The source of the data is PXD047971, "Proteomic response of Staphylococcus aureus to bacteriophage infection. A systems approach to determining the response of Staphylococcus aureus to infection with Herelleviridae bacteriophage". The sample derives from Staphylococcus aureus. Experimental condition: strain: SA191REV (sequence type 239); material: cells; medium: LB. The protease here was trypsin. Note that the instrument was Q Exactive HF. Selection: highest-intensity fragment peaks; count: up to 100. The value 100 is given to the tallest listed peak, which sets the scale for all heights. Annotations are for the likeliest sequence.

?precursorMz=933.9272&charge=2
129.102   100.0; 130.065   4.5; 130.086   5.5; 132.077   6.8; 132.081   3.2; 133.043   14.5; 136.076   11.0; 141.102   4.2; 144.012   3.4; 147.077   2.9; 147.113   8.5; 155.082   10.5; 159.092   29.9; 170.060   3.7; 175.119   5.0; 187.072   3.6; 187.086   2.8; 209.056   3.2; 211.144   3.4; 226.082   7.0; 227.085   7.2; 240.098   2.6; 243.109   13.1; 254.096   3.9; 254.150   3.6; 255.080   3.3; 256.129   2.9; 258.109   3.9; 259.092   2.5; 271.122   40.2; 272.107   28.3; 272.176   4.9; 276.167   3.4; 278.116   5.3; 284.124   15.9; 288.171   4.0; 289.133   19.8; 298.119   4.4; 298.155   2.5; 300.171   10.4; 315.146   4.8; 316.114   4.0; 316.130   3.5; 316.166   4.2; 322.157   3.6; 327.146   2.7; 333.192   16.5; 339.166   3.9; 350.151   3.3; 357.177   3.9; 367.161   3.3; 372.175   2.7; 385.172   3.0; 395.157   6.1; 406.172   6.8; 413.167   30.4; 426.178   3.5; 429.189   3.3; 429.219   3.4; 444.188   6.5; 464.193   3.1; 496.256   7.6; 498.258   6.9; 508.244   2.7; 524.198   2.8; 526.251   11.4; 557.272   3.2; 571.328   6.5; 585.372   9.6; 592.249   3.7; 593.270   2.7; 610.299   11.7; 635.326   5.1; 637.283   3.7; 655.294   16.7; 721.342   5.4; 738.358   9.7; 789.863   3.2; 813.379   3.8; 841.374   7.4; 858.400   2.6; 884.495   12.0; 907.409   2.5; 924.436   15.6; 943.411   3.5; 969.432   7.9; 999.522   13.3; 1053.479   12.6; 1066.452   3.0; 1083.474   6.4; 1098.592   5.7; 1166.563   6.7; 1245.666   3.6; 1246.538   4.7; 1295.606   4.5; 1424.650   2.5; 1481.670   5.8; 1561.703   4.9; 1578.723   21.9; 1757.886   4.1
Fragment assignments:
* 147.113 = y1 +K
* 333.192 = y2 +W
* 496.256 = y3 +Y
* 610.299 = y4 +N
* 738.358 = y5 +Q
* 924.436 = y6 +W
* 1053.479 = y7 +E
* 1166.563 = y8 +I
* 1295.606 = y9 +E
* 1424.650 = y10 +E
* 1481.670 = y11 +G
* 1578.723 = y12 +P
* 789.863 = y12^2+
* 289.133 = b2 +C(cam)K
* 943.411 = b8
* 129.102 = y1-H2O
* 130.086 = y1-NH3
* 316.166 = y2-NH3
* 593.270 = y4-NH3
* 907.409 = y6-NH3
* 1561.703 = y12-NH3
* 271.122 = b2-H2O
* 272.107 = b2-NH3
* 426.178 = b4-NH3
* 133.043 = a1
* 284.124 = internal PGE
* 316.114 = internal GEE
* 372.175 = internal EEI
* 406.172 = internal QNY
* 413.167 = internal PGEE
* 429.189 = internal WQN
* 444.188 = internal EWQ
* 464.193 = internal NYW
* 526.251 = internal PGEEI
* 557.272 = internal IEWQ
* 592.249 = internal WQNY
* 655.294 = internal PGEEIE
* 136.076 = Imm-Y
* 159.092 = Imm-W
Rank 1: C(cam)KPGEEIEWQNYWK [near certain, 99%]
Precursor mass error: -0.4 ppm
Cleavages seen: 12 of 13
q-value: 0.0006
From protein: Glycine--tRNA ligase (glyQS, P67034)
Location: 230-243
Protein's organism: Staphylococcus aureus
Neutral mass: 1865.840 Da
Specificity: one end was not made by the enzyme
Stretches of unproven order: C1-K2